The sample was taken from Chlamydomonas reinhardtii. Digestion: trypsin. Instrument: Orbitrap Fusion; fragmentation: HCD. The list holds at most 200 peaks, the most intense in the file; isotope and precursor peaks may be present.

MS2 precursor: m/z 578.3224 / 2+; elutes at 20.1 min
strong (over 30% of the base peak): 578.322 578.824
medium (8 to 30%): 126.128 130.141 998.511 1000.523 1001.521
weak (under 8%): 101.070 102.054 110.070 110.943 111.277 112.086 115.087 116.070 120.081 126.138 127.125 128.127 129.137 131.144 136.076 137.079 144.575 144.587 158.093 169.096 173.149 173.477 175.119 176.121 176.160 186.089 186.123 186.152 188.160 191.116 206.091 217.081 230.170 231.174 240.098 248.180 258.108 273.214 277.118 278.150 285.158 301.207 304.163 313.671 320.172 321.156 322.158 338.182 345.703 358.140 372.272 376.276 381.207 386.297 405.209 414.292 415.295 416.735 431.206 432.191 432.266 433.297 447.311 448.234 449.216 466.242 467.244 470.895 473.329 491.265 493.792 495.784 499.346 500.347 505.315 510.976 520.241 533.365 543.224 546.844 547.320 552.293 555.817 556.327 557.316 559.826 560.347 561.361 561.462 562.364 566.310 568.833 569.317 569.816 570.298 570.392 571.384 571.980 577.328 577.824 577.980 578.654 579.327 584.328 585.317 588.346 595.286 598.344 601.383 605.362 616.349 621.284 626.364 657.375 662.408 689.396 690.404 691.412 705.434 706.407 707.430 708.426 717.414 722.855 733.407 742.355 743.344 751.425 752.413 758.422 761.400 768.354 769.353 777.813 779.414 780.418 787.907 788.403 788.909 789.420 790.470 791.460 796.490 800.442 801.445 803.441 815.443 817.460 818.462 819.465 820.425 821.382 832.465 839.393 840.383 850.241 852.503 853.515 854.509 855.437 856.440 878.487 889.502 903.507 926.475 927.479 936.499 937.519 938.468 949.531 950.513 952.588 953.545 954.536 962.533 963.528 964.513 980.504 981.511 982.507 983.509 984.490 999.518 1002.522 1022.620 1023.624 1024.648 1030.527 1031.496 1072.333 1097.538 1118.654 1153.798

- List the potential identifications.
  [TMT6plex]-ALFEQYR
Confidence in the match: confident, 99%

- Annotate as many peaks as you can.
  101.070 [Imm-Q], 102.054 [Imm-E], 112.086 [Imm-R-NH3], 120.081 [Imm-F], 126.128 [reporter ion], 127.125 [reporter ion], 128.127 [reporter ion], 129.137 [reporter ion], 130.141 [reporter ion], 131.144 [reporter ion], 136.076 [Imm-Y], 137.079 [Imm-Y iso1], 158.093 [y1-NH3], 175.119 [y1], 176.121 [y1 iso1], 230.170 [cleaved tag], 231.174 [cleaved tag iso1], 273.214 [a1], 301.207 [b1], 320.172 [y2-H2O], 321.156 [y2-NH3], 322.158 [y2-NH3 iso1], 338.182 [y2], 386.297 [a2], 414.292 [b2], 415.295 [b2 iso1], 448.234 [y3-H2O], 449.216 [y3-NH3], 466.242 [y3], 467.244 [y3 iso1], 533.365 [a3], 561.361 [b3], 562.364 [b3 iso1], 569.317 [prec-H2O++], 569.816 [prec-H2O++ iso1], 578.322 [prec++], 578.824 [prec++ iso1], 579.327 [prec++ iso2], 595.286 [y4], 662.408 [a4], 690.404 [b4], 691.412 [b4 iso1], 742.355 [y5], 790.470 [a5], 818.462 [b5], 819.465 [b5 iso1], 855.437 [y6], 856.440 [y6 iso1]

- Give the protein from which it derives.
  Phospholipid-transporting ATPase (CHLRE_12g536050v5, A0A2K3D566), residues 53 to 59; it is shared, with other genes numbering 1.

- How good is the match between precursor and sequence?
  The m/z should be 578.3216 in theory, so the error is +1.3 ppm.